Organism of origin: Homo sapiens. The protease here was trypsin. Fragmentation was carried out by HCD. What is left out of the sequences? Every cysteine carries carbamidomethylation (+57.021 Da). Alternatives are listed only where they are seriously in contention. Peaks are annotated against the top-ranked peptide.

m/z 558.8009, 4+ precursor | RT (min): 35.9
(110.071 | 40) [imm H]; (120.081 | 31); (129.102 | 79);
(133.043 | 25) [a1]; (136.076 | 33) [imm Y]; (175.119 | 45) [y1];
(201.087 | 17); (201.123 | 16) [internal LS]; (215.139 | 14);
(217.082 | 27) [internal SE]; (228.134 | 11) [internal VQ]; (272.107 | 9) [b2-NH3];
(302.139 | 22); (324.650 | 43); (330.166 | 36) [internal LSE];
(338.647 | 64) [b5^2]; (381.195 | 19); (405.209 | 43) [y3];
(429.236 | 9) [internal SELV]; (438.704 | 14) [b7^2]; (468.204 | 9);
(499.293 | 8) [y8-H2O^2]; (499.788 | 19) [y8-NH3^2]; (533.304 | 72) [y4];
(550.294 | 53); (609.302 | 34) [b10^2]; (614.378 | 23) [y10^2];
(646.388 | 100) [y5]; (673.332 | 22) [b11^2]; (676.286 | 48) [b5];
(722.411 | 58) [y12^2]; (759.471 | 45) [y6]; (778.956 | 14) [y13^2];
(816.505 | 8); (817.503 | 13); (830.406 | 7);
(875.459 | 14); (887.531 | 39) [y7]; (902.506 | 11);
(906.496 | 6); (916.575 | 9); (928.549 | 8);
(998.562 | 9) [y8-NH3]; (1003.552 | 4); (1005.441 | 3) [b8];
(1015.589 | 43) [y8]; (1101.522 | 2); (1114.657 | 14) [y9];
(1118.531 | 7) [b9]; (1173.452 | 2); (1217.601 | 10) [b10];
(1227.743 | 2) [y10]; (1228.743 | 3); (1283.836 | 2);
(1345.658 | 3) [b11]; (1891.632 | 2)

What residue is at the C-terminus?
Residue: arginine (R).

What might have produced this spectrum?
CKSYHLSELVQQILKTER (98%)